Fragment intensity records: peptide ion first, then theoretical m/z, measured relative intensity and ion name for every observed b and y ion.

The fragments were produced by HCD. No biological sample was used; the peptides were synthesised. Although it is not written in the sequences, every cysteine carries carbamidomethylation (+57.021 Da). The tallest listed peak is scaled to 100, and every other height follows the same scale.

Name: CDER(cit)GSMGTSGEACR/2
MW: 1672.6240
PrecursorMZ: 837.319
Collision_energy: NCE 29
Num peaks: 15
175.119 4 y(1)
276.065 27 b(2)
335.150 8 y(2)
405.107 36 b(3)
406.187 15 y(3)
535.229 3 y(4)
562.193 6 b(4)
592.251 15 y(5)
679.283 29 y(6)
780.331 16 y(7)
837.352 81 y(8)
968.392 31 y(9)
1055.424 26 y(10)
1112.446 100 y(11)
1269.531 9 y(12)

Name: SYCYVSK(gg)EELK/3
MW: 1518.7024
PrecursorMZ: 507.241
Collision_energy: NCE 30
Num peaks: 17
147.113 35 y(1)
251.103 29 b(2)
260.197 27 y(2)
380.714 4 y(5)++
389.239 13 y(3)
411.133 30 b(3)
424.230 19 y(6)++
473.764 8 y(7)++
518.282 36 y(4)
555.295 9 y(8)++
574.197 8 b(4)
635.311 34 y(9)++
716.842 4 y(10)++
760.420 22 y(5)
847.452 100 y(6)
946.520 59 y(7)
1109.584 12 y(8)

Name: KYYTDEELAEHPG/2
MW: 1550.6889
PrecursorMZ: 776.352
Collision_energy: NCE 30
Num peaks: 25
173.092 100 y(2)
292.166 19 b(2)
310.151 36 y(3)
439.194 9 y(4)
455.229 15 b(3)
465.198 2 b(7)++
510.231 17 y(5)
556.277 4 b(4)
621.780 2 b(10)++
623.315 10 y(6)
671.304 9 b(5)
690.309 41 b(11)++
738.836 4 b(12)++
752.357 10 y(7)
800.346 5 b(6)
881.400 16 y(8)
929.389 9 b(7)
996.427 18 y(9)
1042.473 11 b(8)
1097.475 30 y(10)
1113.510 17 b(9)
1242.552 55 b(10)
1260.538 42 y(11)
1379.611 27 b(11)
1423.601 26 y(12)

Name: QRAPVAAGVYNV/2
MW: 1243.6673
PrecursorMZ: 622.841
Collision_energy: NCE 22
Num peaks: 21
118.086 2 y(1)
232.129 71 y(2)
285.167 7 b(2)
356.204 7 b(3)
376.214 19 b(8)++
395.193 67 y(3)
425.748 69 b(9)++
494.261 4 y(4)
507.280 47 b(10)++
551.282 12 y(5)
552.325 25 b(5)
564.301 70 b(11)++
622.320 19 y(6)
693.357 12 y(7)
694.399 29 b(7)
751.421 26 b(8)
850.489 100 b(9)
889.478 4 y(9)
960.515 5 y(10)
1013.553 53 b(10)
1127.596 3 b(11)

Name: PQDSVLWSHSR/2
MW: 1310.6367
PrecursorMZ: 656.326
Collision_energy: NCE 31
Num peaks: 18
175.119 29 y(1)
226.119 54 b(2)
262.151 11 y(2)
341.146 45 b(3)
399.210 10 y(3)
428.178 17 b(4)
486.242 44 y(4)
527.246 8 b(5)
607.799 15 y(10)++
640.330 7 b(6)
672.321 70 y(5)
785.405 71 y(6)
884.474 33 y(7)
971.506 64 y(8)
1050.500 4 b(9)
1086.533 100 y(9)
1137.532 3 b(10)
1214.591 24 y(10)

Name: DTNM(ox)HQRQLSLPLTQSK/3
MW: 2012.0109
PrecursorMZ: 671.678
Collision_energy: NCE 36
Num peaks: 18
147.113 42 y(1)
217.082 10 b(2)
234.145 45 y(2)
337.198 22 y(6)++
362.203 7 y(3)
450.193 18 b(7)++
463.251 33 y(4)
514.222 39 b(8)++
570.764 8 b(9)++
576.335 20 y(5)
614.280 31 b(10)++
670.822 21 b(11)++
673.388 100 y(6)
699.907 8 y(12)++
768.436 10 y(13)++
786.472 10 y(7)
873.504 9 y(8)
1340.638 6 b(11)